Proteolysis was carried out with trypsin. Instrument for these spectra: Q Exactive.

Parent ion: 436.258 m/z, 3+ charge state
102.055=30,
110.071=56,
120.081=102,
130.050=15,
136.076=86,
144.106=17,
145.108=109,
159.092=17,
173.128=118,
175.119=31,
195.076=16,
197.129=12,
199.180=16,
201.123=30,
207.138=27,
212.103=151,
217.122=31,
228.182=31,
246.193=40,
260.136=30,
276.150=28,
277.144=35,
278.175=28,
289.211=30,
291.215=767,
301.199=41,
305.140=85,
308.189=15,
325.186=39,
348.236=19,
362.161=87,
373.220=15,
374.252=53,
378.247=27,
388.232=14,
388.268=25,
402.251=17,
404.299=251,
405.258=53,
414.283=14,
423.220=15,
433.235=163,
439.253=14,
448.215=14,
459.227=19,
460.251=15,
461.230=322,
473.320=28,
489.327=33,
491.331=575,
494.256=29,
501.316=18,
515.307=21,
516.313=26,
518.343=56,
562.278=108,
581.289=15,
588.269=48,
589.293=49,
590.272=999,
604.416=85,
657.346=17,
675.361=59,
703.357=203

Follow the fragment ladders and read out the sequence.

Neutral mass 1305.752 Da (precursor m/z 436.258, 3+).

The y-ion series, read from the C-terminus, with a start of 19.018 (water plus a proton):
y1 291.215: +272.197 = K(+144.10)
y2 404.299: +113.084 = L/I
y3 491.331: +87.032 = S
y4 604.416: +113.085 = L/I
Interval from the last y ion to the full peptide (MH+): 702.34 = an unassigned stretch

From a start of one proton (1.007), the b ions read from the N-terminal end:
b1 305.140: +304.133 = C(+57.02) with the terminal +144.10
b2 362.161: +57.021 = G
b3 461.230: +99.069 = V
b4 590.272: +129.042 = E
b5 703.357: +113.085 = L/I

For the matched peptide, [+144.1021]-C[+57.0215]GVEIISLK[+144.1021], the calculated mass is 1305.757 Da. Caveat: nothing in these steps tells L from I.

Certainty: 0.99
Explained peaks: 590.272 = b4; 291.215 = y1; 491.331 = y3; 461.230 = b3; 404.299 = y2; 703.357 = b5; 433.235 = a3; 173.128 = IS-CO internal; 145.108 = tag ion; 562.278 = a4; 362.161 = b2; 305.140 = b1; 604.416 = y4; 675.361 = a5; 277.144 = a1; 201.123 = IS internal; 102.055 = imm. E; 473.320 = y3-H2O